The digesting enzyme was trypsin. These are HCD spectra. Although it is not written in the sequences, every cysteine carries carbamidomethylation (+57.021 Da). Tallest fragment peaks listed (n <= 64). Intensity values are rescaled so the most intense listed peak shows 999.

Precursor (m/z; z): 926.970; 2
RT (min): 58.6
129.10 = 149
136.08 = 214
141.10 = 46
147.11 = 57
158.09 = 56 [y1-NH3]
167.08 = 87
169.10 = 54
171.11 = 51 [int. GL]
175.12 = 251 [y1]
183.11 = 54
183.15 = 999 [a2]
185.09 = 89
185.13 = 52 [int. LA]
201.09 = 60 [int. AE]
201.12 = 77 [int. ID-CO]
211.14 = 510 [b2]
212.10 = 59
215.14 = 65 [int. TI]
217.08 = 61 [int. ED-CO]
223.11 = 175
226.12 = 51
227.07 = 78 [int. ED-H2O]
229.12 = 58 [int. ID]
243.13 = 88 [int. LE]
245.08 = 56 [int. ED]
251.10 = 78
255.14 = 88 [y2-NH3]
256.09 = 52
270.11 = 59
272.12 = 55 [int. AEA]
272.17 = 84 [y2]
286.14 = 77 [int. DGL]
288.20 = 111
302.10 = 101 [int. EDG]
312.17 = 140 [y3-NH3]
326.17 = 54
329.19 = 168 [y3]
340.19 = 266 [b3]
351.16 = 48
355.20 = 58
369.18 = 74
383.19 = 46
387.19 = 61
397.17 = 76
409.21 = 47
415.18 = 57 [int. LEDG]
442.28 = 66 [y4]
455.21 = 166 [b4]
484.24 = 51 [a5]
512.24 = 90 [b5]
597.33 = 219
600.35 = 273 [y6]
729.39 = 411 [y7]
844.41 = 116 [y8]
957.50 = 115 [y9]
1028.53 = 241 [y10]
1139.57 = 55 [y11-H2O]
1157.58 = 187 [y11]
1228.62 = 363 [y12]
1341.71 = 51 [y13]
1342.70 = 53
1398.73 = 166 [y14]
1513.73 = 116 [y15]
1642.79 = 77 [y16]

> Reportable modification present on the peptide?
No modifications to list.

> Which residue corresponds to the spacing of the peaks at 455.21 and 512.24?
The separation is 57.03, consistent with glycine (G) at residue mass 57.02.

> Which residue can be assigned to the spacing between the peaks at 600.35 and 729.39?
Delta = 129.04; match: glutamate (E) (residue mass 129.04).

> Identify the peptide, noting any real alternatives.
1) PLEDGLAEAIDEGTIGPR (near certain)

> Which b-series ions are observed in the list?
b2, b3, b4 and b5.

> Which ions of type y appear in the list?
y1, y2, y3, y4, y6, y7, y8, y9, y10, y11, y12, y13, y14, y15 and y16.

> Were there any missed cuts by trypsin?
No missed cleavages.

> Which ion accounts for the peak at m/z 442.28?
m/z 442.28 is labelled y4, which refers to the last 4 residues (IGPR), charge 1+.